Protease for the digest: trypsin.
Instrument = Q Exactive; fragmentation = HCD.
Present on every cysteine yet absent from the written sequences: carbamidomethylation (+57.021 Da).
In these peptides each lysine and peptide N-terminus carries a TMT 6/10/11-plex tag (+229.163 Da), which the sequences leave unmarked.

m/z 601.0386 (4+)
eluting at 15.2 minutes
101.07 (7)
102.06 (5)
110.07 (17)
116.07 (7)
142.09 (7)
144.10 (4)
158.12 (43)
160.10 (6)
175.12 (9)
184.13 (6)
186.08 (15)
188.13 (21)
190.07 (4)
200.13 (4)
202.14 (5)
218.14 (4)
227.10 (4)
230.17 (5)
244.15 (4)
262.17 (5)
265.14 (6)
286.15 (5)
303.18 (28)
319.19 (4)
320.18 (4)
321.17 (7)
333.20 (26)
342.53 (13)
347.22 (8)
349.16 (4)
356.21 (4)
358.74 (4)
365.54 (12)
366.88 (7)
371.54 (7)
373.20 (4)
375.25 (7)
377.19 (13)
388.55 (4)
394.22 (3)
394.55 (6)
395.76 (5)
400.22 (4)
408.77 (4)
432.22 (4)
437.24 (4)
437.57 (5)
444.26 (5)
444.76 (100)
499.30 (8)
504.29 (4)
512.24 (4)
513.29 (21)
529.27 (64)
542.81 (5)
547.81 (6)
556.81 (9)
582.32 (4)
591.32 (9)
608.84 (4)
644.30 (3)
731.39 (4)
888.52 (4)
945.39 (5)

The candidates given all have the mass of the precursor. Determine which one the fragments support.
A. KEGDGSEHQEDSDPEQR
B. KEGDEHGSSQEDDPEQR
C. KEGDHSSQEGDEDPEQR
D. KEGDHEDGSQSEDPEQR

C fits best.

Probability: 0.99
Annotation: y1 at 175.12 | y2 at 303.18 | y3 at 432.22 | y4 at 529.27 | y4++ at 265.14 | y5 at 644.30 | y8 at 945.39 | b2++ at 358.74 | b4 at 888.52 | b4++ at 444.76 | b5++ at 513.29 | b5+++ at 342.53 | b6++ at 556.81 | b6+++ at 371.54 | y2-NH3 at 286.15 | b5-H2O++ at 504.29 | b6-H2O++ at 547.81 | b7-H2O++ at 591.32 | internal-PE at 227.10 | imm. Q at 101.07 | imm. E at 102.06 | imm. H at 110.07 | intact tag at 230.17